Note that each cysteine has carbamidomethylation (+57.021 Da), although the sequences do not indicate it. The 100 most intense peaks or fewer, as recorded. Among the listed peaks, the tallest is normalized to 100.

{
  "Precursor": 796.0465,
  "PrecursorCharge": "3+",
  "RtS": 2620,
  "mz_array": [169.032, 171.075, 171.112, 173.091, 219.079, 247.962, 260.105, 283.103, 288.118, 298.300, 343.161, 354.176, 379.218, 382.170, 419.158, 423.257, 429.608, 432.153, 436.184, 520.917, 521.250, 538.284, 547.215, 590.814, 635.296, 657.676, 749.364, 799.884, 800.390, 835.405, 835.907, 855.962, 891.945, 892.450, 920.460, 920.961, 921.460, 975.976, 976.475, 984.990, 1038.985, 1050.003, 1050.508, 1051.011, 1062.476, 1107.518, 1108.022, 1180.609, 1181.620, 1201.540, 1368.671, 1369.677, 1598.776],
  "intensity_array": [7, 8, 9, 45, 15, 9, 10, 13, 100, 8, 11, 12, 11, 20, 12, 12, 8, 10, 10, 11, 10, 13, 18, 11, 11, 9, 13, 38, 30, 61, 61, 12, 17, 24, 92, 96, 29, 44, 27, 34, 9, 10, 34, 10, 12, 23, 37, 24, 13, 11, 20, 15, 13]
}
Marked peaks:
| m/z | ion |
|---|---|
| 173.091 | b2+ |
| 288.118 | b3+ |
| 419.158 | b4+ |
| 423.257 | y3+ |
| 538.284 | y4+ |
| 547.215 | b5+ |
| 920.460 | y17++ |
| 920.961 | y17++ iso1 |
| 921.460 | y17++ iso2 |
| 975.976 | y18-NH3++ |
| 976.475 | y18-NH3++ iso1 |
| 1050.003 | y19++ |
| 1107.518 | y20++ |
| 1108.022 | y20++ iso1 |
Proposed sequence: TADMQAIATEGMSQGLDKDYLK
Probability: 90%
Modifications: none; Chemical formula: C100H164N26O37S2; Precursor mass error: -0.6 ppm; Observed mass: 2385.118 Da; Order not fixed by the main ion series: T1-A2, A6-K18, Y20-K22

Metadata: The digestion used trypsin. Acquired on Orbitrap Fusion Lumos with HCD.